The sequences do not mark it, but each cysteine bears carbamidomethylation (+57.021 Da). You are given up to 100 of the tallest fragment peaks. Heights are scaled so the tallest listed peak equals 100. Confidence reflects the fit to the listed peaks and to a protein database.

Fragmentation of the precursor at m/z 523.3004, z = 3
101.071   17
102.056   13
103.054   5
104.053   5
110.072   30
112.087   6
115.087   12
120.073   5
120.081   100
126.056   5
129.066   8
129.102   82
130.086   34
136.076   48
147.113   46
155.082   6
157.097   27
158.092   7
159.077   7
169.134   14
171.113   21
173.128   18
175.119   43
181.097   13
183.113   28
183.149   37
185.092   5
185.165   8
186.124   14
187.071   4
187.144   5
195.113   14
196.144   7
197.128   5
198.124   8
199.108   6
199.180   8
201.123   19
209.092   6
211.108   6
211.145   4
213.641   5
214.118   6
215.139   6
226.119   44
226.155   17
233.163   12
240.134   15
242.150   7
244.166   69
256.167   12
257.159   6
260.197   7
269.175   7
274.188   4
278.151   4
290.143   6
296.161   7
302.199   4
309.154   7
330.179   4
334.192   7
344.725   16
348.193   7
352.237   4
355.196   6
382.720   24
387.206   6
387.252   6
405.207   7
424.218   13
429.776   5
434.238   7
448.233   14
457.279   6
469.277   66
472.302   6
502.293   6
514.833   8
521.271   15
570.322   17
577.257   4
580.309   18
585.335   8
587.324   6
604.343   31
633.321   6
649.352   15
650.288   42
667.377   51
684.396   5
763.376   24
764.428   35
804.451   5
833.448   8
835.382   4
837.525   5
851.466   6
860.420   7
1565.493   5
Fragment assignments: y(1) (147.113), y(2) (244.166), y(4) (469.277), y(5) (570.322), y(6) (667.377), y(6)(2+) (334.192), y(7) (764.428), y(7)(2+) (382.720), y(8) (851.466), b(2) (257.159), b(4) (457.279), b(5) (604.343), b(7) (804.451), y(1)-H2O (129.102), y(1)-NH3 (130.086), y(2)-H2O (226.155), y(3)-NH3 (355.196), y(8)-H2O (833.448), b(2)-NH3 (240.134), b(2)-H2O(2+) (120.081), b(3)-H2O (352.237), b(5)-NH3 (587.324), internal PPT-H2O (278.151), internal PPT (296.161), internal LSF-H2O (330.179), internal LSF (348.193), internal PTPQ (424.218), internal PPTPQ (521.271), imm. Q (101.071)
Candidates: {"KQLSFISPPTPQPK": "secure"}
PTMs: none | Elemental formula: C73H118N18O20 | Theoretical neutral mass: 1566.8770 Da | Matched intensity: 46% | Cleavages seen: 10 of 13 | Protein's organism: Homo sapiens | Measured neutral mass: 1566.879 Da | Residues whose order the peaks leave open: K1-Q2, L3-S4, P11-Q12

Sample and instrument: Sample from Homo sapiens. Conditions of this sample: strain: primary human umbilical vein endothelial cells (HUVEC); material: cells; extract: nuclear protein fraction; treatment: untreated control; method: Q Exactive, data-dependent label-free. The proteins were cleaved with trypsin. Fragmentation was done with HCD.